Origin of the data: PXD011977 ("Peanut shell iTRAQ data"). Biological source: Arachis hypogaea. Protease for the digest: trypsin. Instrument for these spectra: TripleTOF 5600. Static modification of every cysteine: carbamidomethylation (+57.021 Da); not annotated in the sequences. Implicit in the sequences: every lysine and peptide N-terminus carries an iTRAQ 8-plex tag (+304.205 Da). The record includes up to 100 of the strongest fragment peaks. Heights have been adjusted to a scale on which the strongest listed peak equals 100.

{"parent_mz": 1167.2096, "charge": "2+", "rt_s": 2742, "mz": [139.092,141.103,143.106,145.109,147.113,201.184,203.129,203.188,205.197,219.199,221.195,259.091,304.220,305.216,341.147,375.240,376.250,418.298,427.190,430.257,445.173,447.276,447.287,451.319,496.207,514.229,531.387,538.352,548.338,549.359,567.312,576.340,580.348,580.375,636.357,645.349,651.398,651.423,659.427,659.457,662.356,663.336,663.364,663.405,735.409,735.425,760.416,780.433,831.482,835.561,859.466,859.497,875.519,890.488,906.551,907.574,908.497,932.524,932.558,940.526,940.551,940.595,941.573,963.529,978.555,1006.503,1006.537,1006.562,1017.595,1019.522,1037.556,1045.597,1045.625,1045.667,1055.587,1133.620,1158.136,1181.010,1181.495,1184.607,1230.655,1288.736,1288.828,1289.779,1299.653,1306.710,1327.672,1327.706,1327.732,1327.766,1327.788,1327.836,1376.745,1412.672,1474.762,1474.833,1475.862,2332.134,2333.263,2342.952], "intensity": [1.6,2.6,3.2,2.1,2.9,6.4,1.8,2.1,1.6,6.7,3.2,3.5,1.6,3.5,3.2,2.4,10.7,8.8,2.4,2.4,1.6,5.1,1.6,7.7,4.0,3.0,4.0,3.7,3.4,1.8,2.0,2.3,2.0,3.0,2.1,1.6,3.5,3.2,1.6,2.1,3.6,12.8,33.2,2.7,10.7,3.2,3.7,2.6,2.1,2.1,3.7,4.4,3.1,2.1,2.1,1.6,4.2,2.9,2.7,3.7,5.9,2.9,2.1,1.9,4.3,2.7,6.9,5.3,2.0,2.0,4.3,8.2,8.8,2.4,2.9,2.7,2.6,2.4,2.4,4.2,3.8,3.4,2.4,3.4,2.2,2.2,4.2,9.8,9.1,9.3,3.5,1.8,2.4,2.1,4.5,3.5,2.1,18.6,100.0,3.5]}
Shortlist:
#1 ILQSEGIPENILALSK - strong, 90%
Formula: C91[13C]14H181N25[15N]2O31 | Precursor mass error: +9.4 ppm | Intensity explained: 9% | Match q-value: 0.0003 | From protein: DUF7906 domain-containing protein (Ahy_A05g023431, A0A445D3H3) | Residues: 303-318 | Residues the ladder does not order: Q3-E5, P8-I11, L12-L14
Ions assigned: [(451.319, "y1"), (538.352, "y2"), (835.561, "y5"), (418.298, "b1"), (531.387, "b2"), (875.519, "b5"), (932.524, "b6"), (1045.625, "b7"), (1045.667, "y7-17"), (305.216, "whole tag")]